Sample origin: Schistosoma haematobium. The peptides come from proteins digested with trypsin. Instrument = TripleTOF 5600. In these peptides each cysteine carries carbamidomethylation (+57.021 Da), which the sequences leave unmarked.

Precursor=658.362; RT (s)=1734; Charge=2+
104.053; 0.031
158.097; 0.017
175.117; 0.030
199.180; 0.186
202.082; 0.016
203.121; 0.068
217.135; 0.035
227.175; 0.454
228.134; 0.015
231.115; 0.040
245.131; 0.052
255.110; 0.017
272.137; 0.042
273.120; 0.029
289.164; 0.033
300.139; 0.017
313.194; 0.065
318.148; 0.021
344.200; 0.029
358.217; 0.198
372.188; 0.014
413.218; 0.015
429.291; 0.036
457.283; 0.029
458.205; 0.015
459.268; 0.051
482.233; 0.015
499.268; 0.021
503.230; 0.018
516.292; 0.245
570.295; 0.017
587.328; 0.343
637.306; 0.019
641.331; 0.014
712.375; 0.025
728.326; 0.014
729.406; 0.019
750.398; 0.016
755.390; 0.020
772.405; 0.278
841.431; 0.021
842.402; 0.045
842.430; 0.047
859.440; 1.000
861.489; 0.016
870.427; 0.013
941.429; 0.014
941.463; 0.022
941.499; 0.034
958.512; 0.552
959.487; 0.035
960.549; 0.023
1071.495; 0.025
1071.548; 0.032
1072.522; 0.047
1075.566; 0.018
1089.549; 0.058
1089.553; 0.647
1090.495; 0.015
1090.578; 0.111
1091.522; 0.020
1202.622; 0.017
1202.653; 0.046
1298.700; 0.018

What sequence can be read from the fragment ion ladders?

The neutral mass calculated from the precursor m/z 658.362 and charge 2+ is 1314.709 Da.

The y series is read from the C-terminus and starts from water plus a proton (19.018):
y1 175.117: +156.099 = R
y2 289.164: +114.047 = N
y4 459.268: +170.104 = perhaps A + V, or G + L/I (order unknown)
y5 516.292: +57.024 = G
y6 587.328: +71.036 = A
y8 772.405: +185.077 = perhaps A + N, or G + Q (order unknown)
y9 859.440: +87.035 = S
y10 958.512: +99.072 = V
y11 1089.549: +131.037 = M
y12 1202.622: +113.073 = L/I
Last y ion to whole peptide (MH+): 113.09 = L/I

b series (read from the N-terminus; start 1.007, a proton):
b2 227.175: +226.168 = possibly L/I + L/I
b3 358.217: +131.042 = M
b4 457.283: +99.066 = V
b(n) 729.406: +272.123 = a gap (residues unknown)

Partial sequence: LLMVS[gap 185.077]AG[gap 170.104]NR. L stands for leucine or isoleucine, which have the same mass.

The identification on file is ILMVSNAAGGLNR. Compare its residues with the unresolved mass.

NA weighs 185.080, for the gap of 185.077.
GL weighs 170.106, for the gap of 170.104.
Its calculated mass is 1314.708 Da, and the precursor gives 1314.709.

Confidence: 0.99
Marked peaks: imm M = 104.053, y1 = 175.117, a2 = 199.180, internal-SN = 202.082, internal-MV-28 = 203.121, internal-LM-28 = 217.135, b2 = 227.175, internal-LN = 228.134, internal-MV = 231.115, internal-LM = 245.131, internal-SNA-18 = 255.110, y2-17 = 272.137, internal-SNA = 273.120, y2 = 289.164, internal-MVS-18 = 300.139, internal-MVS = 318.148, internal-LMV = 344.200, b3 = 358.217, internal-VSNA = 372.188, a4 = 429.291, b4 = 457.283, y4 = 459.268, y5-17 = 499.268, y5 = 516.292, y6-17 = 570.295, y6 = 587.328, b6-17 = 641.331, b7-17 = 712.375, b7 = 729.406, y8-17 = 755.390, y8 = 772.405, y9-18 = 841.431, y9-17 = 842.402, y9 = 859.440, y10-17 = 941.463, y10 = 958.512, y11-18 = 1071.548, y11-17 = 1072.522, y11 = 1089.549, y12 = 1202.622